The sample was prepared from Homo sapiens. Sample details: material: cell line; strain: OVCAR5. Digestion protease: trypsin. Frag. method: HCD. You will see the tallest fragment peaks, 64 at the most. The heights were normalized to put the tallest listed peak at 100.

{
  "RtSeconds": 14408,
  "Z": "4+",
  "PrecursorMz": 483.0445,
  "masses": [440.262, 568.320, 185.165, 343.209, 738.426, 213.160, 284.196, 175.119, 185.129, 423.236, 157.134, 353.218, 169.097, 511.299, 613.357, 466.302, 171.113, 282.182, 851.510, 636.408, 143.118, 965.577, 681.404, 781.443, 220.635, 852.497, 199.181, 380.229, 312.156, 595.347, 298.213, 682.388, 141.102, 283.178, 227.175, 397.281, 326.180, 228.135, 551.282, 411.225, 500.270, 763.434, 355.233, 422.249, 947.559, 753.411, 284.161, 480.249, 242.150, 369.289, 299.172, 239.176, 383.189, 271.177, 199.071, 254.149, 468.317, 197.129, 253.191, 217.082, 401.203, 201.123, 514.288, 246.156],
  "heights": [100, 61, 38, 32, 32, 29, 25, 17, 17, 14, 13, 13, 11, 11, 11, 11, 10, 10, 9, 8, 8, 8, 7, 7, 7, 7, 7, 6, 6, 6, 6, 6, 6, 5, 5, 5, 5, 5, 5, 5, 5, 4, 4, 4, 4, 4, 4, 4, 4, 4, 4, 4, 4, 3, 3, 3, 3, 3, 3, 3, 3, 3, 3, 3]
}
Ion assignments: 175.119: y1 +R | 246.156: y2 +A | 343.209: y3 +P | 440.262: y4 +P | 220.635: y4^2 | 511.299: y5 +A | 568.320: y6 +G | 681.404: y7 +L | 738.426: y8 +G | 851.510: y9 +L | 213.160: b2 +LV | 284.196: b3 +A | 397.281: b4 +L | 613.357: b6 +SE | 781.443: b8 +PA | 326.180: y3-NH3 | 422.249: y4-H2O | 423.236: y4-NH3 | 466.302: b5-H2O | 595.347: b6-H2O | 763.434: b8-H2O | 947.559: b10-H2O | 185.165: a2 | 369.289: a4 | 141.102: internal PA-CO | 143.118: internal VA-CO | 157.134: internal AL-CO | 169.097: internal PA | 171.113: internal VA | 185.129: internal AL | 199.071: internal SE-H2O | 199.181: internal LL-CO | 201.123: internal LS | 217.082: internal SE | 227.175: internal LL | 228.135: internal GLG | 242.150: internal LGA | 282.182: internal PAL | 298.213: internal LAL | 299.172: internal GLGA | 353.218: internal PALA | 355.233: internal ALLG | 401.203: internal ALSE | 411.225: internal EPAL
Match: LVALSEPALALLGLGAPPAR
Confidence: 99%
Modifications: none
Monoisotopic mass: 1928.1459 Da
Mass error: +1.6 ppm
Backbone bonds with an ion: 14 of 19
Protein match: Protein adenylyltransferase SelO, mitochondrial (SELENOO, Q9BVL4)
Protein's organism: Homo sapiens
Neutral mass: 1928.149 Da